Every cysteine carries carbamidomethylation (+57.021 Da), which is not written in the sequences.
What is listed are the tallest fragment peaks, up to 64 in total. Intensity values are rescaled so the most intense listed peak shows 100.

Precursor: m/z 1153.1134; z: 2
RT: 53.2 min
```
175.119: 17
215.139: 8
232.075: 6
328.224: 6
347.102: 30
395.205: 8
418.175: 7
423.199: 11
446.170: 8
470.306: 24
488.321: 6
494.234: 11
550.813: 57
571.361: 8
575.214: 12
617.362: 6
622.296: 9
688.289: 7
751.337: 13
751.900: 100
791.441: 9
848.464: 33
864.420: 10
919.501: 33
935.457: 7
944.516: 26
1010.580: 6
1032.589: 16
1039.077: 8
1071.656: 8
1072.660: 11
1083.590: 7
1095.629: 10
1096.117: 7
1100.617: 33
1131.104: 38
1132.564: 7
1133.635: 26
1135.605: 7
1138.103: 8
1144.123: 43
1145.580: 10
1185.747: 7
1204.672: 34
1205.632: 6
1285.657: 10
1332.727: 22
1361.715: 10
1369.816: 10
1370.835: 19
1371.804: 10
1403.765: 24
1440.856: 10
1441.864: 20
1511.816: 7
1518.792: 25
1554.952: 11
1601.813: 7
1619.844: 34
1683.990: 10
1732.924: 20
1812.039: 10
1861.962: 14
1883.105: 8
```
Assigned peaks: 175.119: y1; 944.516: y10; 1100.617: y11; 550.813: y11²⁺; 751.900: y15²⁺; 215.139: b2; 328.224: b3; 1361.715: b13; 1083.590: y11-NH3; 1285.657: y13-NH3
Possible sequences: {"TLLAAAFDTVSDRPGSAVITSGR": "highly likely, 90%"}
Formula: C99H165N29O34; Bond coverage: 6 of 22; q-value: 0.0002; Source protein: OxPP cycle protein opcA (FRAAL4577, Q0RH16); Protein positions: 180-202; Order not shown by the fragments: T1-L2, A4-D8, T9-D12, P14-G22

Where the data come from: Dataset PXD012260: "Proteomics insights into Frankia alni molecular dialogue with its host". The sample was sourced from Frankia alni ACN14a. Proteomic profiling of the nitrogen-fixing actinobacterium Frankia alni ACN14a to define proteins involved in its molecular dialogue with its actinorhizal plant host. The sample: strain: ACN14a. The sample was digested using trypsin. The instrument was Q Exactive.